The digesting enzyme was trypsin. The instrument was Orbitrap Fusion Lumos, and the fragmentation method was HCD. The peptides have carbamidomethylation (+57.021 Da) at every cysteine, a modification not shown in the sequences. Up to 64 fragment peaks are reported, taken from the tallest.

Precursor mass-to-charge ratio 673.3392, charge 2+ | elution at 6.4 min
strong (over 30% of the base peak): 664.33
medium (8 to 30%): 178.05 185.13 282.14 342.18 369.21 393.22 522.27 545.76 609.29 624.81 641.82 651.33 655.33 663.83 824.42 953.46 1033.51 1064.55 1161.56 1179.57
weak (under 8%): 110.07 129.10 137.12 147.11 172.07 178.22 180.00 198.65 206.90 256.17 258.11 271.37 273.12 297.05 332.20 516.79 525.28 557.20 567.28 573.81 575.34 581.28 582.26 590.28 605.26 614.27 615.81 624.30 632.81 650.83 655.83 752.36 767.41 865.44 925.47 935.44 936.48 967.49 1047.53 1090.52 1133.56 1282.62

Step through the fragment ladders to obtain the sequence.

Precursor record: m/z 673.3392 | charge 2+ | neutral mass 1344.664 Da.

For the y series, read from the C-terminus and start from water plus a proton (19.018):
y1 185.13: +166.11 = R(+10.01)
y2 256.17: +71.04 = A
y3 393.22: +137.05 = H
y4 522.27: +129.05 = E
y6 752.36: +230.09 = possibly E + T, or M + V (order not shown)
y7 865.44: +113.08 = L/I
y8 936.48: +71.04 = A
y9 1064.55: +128.07 = Q
y10 1179.57: +115.02 = D
Last y ion to MH+: 166.10 = R(+10.01)

b series from the N-terminal end, starting value H+ (1.007):
b? 282.14: +281.13 = a gap of unknown composition
b? 824.42: +542.28 = a gap of unknown composition
b? 953.46: +129.04 = E
b? 1090.52: +137.06 = H
b? 1161.56: +71.04 = A
What remains between the final b ion and the whole peptide (MH+, less water)? 166.10 = R(+10.01)

Result: R(+10)DQAL(230.09 Da)EHAR(+10), incomplete where a mass is shown. Any L could be I.

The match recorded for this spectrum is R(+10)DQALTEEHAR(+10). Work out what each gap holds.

TE accounts for the 230.09 gap (calc. 230.090).
The whole peptide comes to 1344.665 Da, against 1344.664 measured.

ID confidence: near certain
Interpreted peaks: precursor-H2O++ 664.33 | b8+ 953.46 | y1+ 185.13 | y3+ 393.22 | y10+ 1179.57 | b7+ 824.42 | y9+ 1064.55 | b2+ 282.14 | y4+ 522.27 | b10+ 1161.56 | b9++ 545.76 | y7+ 865.44 | y8+ 936.48 | imm(H) 110.07 | y2+ 256.17 | b10++ 581.28 | a10+ 1133.56 | b8-H2O+ 935.44 | y6+ 752.36 | y9-NH3+ 1047.53 | a8+ 925.47 | b9+ 1090.52 | y10++ 590.28